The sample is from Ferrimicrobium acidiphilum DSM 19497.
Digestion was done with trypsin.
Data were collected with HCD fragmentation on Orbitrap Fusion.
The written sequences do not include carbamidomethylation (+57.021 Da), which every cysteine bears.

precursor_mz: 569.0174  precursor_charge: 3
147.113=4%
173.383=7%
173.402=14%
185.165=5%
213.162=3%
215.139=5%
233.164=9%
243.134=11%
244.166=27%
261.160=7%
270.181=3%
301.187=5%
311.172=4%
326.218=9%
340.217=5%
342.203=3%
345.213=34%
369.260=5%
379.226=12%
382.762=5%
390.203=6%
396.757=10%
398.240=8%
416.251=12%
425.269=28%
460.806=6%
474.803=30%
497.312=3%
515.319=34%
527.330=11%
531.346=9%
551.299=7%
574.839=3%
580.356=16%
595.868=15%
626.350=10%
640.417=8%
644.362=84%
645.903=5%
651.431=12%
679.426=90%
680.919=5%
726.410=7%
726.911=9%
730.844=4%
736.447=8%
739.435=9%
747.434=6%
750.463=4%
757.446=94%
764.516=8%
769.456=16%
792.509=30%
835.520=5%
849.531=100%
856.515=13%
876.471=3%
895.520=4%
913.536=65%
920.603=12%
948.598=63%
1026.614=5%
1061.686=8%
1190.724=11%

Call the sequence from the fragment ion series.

Precursor m/z 569.0174, charge 3+, neutral mass 1704.030 Da.

y ladder, read from the C-terminal end, beginning with water plus a proton (19.018):
y1 147.113: +128.095 = K
y2 244.166: +97.053 = P
y3 345.213: +101.047 = T
y4 416.251: +71.038 = A
y5 515.319: +99.068 = V
y6 644.362: +129.043 = E
y7 757.446: +113.084 = L/I
y8 856.515: +99.069 = V
y9 913.536: +57.021 = G
y10 1026.614: +113.078 = L/I
Whole peptide (MH+) minus the last y ion: 678.42 = a gap (residues unknown)

b series (read from the N-terminus; start 1.007, a proton):
b2 213.162: +212.155 = a mass that would fit L/I + V
b3 369.260: +156.098 = R
b? 580.356: +211.096 = a mass that would fit N + P
b? 679.426: +99.070 = V
b? 792.509: +113.083 = L/I
b? 849.531: +57.022 = G
b? 948.598: +99.067 = V
b? 1061.686: +113.088 = L/I
b? 1190.724: +129.038 = E

These singly charged ions give only part of the sequence: [gap 212.155]R[gap 211.096]VLGVLEVATPK. Read L as L or I.

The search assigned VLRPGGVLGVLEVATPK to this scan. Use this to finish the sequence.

212.155 = VL (calculated 212.152)
211.096 = PGG (calculated 211.096)
Calculated mass 1704.030 Da; observed 1704.030 Da.

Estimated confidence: high
Matched peaks:
147.11 y1
185.17 a2
213.16 b2
215.14 internal LE-CO
243.13 internal LE
244.17 y2
270.18 internal GVL
311.17 internal PGGV
340.22 b7²⁺
342.20 internal VLE
345.21 y3
369.26 b3
379.23 y7²⁺
396.76 b8²⁺
398.24 y4-H2O
416.25 y4
425.27 b9²⁺
474.80 b10²⁺
497.31 y5-H2O
515.32 y5
531.35 b11²⁺
580.36 b6
595.87 b12²⁺
626.35 y6-H2O
644.36 y6
651.43 a7
679.43 b7
680.92 b14²⁺
739.44 y7-H2O
757.45 y7
764.52 a8
792.51 b8
849.53 b9
856.52 y8
895.52 y9-H2O
913.54 y9
920.60 a10
948.60 b10
1026.61 y10
1061.69 b11
1190.72 b12